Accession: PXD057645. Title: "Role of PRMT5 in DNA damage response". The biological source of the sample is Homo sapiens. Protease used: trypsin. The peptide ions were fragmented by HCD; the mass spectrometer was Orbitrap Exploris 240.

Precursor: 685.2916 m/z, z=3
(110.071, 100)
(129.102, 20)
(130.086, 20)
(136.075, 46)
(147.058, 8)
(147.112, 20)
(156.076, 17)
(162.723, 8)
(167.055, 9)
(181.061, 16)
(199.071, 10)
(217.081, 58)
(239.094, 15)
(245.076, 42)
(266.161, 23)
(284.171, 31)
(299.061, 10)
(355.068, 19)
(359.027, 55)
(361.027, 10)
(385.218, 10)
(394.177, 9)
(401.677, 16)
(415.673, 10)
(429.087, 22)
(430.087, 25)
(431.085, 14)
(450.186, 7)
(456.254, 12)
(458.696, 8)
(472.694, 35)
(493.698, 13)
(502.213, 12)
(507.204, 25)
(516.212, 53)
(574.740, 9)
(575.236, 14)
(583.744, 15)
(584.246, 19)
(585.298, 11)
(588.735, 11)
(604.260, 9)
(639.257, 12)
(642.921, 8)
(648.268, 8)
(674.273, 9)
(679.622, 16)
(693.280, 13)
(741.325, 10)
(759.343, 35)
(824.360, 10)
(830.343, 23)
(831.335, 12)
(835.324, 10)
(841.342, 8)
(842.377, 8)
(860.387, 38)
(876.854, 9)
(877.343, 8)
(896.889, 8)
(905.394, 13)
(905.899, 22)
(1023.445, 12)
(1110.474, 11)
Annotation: 147.112 y1, 284.171 y2, 385.218 y3, 456.254 y4, 585.298 y5, 759.343 y6, 860.387 y7, 1023.445 y8, 1110.474 y9, 905.394 y14++, 245.076 b2, 693.280 b5, 830.343 b6, 415.673 b6++, 472.694 b7++, 516.212 b8++, 648.268 b10++, 835.324 b13++, 129.102 y1-H2O, 130.086 y1-NH3, 266.161 y2-H2O, 741.325 y6-H2O, 842.377 y7-H2O, 604.260 y10-NH3++, 896.889 y14-NH3++, 507.204 b8-H2O++, 588.735 b9-H2O++, 639.257 b10-H2O++, 876.854 b14-H2O++, 877.343 b14-NH3++, 217.081 a2, 679.622 parent-NH3+++, 110.071 immonium H, 136.075 immonium Y, 905.899 y14++ M+1
Top candidate: DEYERHNSYTC[Propionamide]EATHK (probable)
Modifications: propionamide on C11; Precursor mass error: -3.2 ppm; Matched intensity: 66%; Neutral mass: 2052.853 Da